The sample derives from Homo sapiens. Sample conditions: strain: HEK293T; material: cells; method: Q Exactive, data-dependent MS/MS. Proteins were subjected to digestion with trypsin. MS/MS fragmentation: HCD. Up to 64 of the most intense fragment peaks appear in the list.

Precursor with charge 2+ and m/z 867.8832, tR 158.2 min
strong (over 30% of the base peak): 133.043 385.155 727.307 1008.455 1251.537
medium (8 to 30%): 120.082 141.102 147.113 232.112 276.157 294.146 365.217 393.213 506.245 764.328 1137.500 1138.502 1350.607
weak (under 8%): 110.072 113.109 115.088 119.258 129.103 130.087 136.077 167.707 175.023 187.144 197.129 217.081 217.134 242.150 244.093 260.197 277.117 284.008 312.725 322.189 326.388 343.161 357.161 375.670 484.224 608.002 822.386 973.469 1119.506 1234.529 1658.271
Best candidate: (-17.03)-QLC(+57.02)VNEPFEETEEK
Confidence in the match: 99%
Elemental formula: C74H111N17O29S
Precursor mass error: +3.7 ppm
Matched intensity: 76%
Bond coverage: 8 of 13
Source protein: Myotubularin-related protein 10 (MTMR10, Q9NXD2)
Observed mass: 1733.752 Da
Residues whose order the peaks leave open: Q1-C3, P7-F8, T11-E12
Marked peaks:
m/z 147.113: y1
m/z 276.157: y2
m/z 506.245: y4
m/z 764.328: y6
m/z 1008.455: y8
m/z 1137.500: y9
m/z 1251.537: y10
m/z 1350.607: y11
m/z 385.155: b3
m/z 484.224: b4
m/z 727.307: b6
m/z 129.103: y1-H2O
m/z 130.087: y1-NH3
m/z 1234.529: y10-NH3
m/z 197.129: a2
m/z 357.161: a3
m/z 244.093: internal NE
m/z 277.117: internal FE
m/z 343.161: internal VNE
m/z 120.082: imm(F)
m/z 133.043: imm(C(cam))
m/z 1138.502: y9 isotope